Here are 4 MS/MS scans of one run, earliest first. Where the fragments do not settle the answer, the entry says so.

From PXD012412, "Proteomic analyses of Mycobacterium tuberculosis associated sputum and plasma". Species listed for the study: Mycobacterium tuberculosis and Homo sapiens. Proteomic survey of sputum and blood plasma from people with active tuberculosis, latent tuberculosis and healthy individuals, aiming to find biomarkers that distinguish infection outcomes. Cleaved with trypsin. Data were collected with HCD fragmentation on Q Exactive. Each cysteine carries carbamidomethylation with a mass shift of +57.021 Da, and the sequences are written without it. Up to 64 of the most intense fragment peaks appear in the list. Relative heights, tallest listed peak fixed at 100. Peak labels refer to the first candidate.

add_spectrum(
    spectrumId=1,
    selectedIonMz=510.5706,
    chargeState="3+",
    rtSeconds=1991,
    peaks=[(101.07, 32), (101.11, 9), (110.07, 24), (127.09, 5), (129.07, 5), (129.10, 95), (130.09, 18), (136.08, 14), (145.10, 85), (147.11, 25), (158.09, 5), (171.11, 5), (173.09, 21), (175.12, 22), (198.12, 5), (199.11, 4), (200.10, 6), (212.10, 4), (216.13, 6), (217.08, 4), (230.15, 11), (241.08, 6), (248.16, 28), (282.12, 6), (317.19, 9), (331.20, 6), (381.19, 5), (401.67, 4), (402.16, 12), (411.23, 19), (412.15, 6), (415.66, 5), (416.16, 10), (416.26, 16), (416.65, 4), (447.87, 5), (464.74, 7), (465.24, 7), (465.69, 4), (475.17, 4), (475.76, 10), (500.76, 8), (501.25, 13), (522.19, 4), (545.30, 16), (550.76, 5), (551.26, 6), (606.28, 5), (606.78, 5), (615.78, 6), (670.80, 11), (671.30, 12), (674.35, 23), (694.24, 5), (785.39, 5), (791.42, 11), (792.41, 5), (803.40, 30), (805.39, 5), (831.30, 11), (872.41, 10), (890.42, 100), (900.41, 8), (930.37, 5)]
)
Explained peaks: Imm-Q = 101.07, Imm-K = 101.11, Imm-H = 110.07, y1-H2O = 129.10, y1-NH3 = 130.09, Imm-Y = 136.08, a2 = 145.10, y1 = 147.11, b2 = 173.09, y2-H2O = 230.15, y2 = 248.16, HGS internal = 282.12, GSHV internal = 381.19, y3 = 411.23, y8++ = 464.74, y10++ = 550.76, y10++ iso1 = 551.26, y12-NH3++ = 670.80, y12-NH3++ iso1 = 671.30
Leading candidate: TAQEGDHGSHVYTK, probability 0.90
Modifications: none
Further peaks fit a co-eluting peptide: KSEEEVAAR [z=2] - y1 = 175.12, b2 = 216.13, y3 = 317.19, y4 = 416.26, y5 = 545.30, y6 = 674.35, y7 = 803.40, y8 = 890.42

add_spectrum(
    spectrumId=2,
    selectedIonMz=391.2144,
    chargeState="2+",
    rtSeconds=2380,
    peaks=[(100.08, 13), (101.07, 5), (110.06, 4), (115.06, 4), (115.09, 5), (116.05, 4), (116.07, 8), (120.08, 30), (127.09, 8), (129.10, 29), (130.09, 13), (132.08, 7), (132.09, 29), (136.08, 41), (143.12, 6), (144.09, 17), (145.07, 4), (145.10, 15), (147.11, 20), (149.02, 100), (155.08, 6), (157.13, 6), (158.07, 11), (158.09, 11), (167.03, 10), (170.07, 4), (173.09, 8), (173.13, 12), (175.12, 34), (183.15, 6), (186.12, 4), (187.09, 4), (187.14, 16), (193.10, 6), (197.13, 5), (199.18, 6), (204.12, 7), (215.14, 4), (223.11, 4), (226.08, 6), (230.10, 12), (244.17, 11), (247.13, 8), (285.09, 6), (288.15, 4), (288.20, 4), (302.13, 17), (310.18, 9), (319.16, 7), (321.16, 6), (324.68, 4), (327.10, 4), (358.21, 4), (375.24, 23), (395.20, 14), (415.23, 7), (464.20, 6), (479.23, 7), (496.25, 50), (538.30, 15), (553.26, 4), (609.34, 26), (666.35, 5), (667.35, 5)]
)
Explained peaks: Imm-Y = 136.08, a2 = 145.10, b2-H2O = 155.08, y1-NH3 = 158.09, b2 = 173.09, y1 = 175.12, y2-NH3 = 321.16, y3 = 395.20, y4-NH3 = 479.23, y4 = 496.25, y5 = 609.34
Leading candidate: ATITGYR, probability 0.95
Modifications: none

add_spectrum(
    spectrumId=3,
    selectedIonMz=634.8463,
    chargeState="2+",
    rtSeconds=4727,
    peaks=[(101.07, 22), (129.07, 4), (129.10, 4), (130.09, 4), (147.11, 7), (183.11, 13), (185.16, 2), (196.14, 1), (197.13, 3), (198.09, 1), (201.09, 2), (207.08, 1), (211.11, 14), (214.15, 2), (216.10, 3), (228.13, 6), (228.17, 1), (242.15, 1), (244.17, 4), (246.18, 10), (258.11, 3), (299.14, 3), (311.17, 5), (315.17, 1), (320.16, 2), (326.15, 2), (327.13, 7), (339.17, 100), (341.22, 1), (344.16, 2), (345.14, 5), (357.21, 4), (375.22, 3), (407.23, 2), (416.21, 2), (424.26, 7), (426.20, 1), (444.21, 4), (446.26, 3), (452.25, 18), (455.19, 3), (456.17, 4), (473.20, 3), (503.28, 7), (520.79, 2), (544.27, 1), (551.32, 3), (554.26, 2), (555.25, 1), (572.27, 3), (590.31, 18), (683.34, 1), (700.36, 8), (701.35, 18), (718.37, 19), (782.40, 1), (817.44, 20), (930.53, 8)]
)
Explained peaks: no ion series assigned
Leading candidate: unassigned

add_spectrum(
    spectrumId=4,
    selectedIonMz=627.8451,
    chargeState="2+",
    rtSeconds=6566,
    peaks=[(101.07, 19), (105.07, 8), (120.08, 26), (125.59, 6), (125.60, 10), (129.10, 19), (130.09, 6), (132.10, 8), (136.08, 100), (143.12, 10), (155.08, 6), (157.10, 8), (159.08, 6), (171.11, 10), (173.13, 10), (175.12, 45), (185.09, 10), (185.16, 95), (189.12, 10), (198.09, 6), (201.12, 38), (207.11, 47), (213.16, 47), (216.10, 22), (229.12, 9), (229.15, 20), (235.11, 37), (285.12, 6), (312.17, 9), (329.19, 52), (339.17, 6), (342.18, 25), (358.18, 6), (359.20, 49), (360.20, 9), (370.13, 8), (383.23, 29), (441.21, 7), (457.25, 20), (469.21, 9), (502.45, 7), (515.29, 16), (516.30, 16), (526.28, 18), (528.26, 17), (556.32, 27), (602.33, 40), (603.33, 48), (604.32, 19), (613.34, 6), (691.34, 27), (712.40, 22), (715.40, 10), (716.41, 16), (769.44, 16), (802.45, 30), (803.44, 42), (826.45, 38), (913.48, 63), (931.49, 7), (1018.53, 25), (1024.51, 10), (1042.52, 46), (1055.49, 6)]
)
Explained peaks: no ion series assigned
Leading candidate: not identified